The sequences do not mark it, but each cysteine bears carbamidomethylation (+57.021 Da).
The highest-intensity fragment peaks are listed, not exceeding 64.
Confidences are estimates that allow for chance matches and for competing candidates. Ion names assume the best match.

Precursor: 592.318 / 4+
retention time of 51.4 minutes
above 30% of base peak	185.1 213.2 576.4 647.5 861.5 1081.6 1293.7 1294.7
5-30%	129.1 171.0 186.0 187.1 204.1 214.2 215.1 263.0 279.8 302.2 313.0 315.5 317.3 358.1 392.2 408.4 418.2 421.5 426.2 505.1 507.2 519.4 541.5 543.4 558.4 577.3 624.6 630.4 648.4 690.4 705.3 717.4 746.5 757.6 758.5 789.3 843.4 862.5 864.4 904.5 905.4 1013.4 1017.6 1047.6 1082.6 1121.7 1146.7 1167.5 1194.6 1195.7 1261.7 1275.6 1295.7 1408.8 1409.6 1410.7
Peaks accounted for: y2 at 204.1, y3 at 317.3, y4 at 418.2, y5 at 519.4, y6 at 576.4, y7 at 647.5, y8 at 746.5, y9 at 861.5, b2 at 213.2, b6 at 717.4, b7 at 864.4, b9 at 1121.7, b11 at 1293.7, y1-H2O at 129.1, y2-NH3 at 187.1, y6-H2O at 558.4, y7-NH3 at 630.4, b11-H2O at 1275.6, a2 at 185.1, y6 M+1 at 577.3, y7 M+1 at 648.4, y9 M+1 at 862.5, b11 M+1 at 1294.7
Proposed peptides:
1) LVFDEIFKEGDLVDVAGTTIGK | near certain
Monoisotopic mass: 2365.2417 Da | Matched intensity: 51% | Backbone bonds with an ion: 13 of 21 | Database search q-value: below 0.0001 | Residues whose order the peaks leave open: L1-V2, F3-I6, K8-E9, G10-D11, L12-V13, G21-K22

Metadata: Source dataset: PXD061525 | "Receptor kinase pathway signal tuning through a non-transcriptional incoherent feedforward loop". Species: Arabidopsis thaliana. Experimental condition: treatment: CLE45 peptide; material: roots; dose: 20 nM; time: 3 h treatment; extract: anti-GFP immunoprecipitate, gel lane 15-250 kDa. Protease for the digest: trypsin. Which instrument? Orbitrap Fusion. The fragment scans are low resolution (about ±0.5 m/z).